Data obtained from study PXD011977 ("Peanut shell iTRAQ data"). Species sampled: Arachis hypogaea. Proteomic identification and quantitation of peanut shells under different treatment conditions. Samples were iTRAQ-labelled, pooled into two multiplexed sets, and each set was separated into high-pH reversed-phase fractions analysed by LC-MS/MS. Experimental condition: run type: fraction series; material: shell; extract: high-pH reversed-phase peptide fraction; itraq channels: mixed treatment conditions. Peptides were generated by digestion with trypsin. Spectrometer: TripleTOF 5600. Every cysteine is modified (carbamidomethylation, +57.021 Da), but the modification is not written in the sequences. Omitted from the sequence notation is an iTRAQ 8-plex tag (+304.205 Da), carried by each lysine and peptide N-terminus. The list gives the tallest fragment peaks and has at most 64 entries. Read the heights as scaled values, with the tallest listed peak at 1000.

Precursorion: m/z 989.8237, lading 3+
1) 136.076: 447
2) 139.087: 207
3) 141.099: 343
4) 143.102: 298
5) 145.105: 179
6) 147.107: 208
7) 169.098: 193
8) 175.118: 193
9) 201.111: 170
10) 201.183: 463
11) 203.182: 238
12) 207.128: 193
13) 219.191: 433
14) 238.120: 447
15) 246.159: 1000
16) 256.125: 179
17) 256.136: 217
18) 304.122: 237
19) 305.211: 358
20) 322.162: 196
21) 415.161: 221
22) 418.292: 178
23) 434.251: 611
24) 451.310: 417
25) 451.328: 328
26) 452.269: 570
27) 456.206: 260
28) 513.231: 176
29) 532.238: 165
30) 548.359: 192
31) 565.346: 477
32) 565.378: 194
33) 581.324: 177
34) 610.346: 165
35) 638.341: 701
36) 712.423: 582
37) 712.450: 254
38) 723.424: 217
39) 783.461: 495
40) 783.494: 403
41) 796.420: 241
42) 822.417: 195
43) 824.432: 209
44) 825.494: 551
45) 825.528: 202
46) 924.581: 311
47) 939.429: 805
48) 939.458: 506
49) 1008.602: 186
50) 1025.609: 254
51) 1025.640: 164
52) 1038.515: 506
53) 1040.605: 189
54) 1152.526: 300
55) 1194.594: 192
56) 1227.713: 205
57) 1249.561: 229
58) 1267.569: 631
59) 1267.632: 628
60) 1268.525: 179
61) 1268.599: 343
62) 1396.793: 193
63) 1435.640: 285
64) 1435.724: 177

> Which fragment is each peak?
451.31 = y1 +K, 712.42 = y3 +FN, 825.53 = y4 +I, 924.58 = y5 +V, 1025.64 = y6 +T, 638.34 = b3 +FGE, 824.43 = b4 +W, 939.46 = b5 +D, 1038.52 = b6 +V, 1267.57 = b8 +ND, 1008.60 = y6-NH3, 1227.71 = y8-H2O, 1249.56 = b8-H2O, 610.35 = a3, 456.21 = PASAE internal, 513.23 = PASAEG internal, 136.08 = immonium Y, 305.21 = cleaved tag

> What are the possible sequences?
FGEWDVNDPASAEGYTVIFNK
Certainty: very strong, 99%

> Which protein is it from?
RIN4 pathogenic type III effector avirulence factor Avr cleavage site domain-containing protein (Ahy_A07g031143, A0A444YFK1), residues 12 to 32.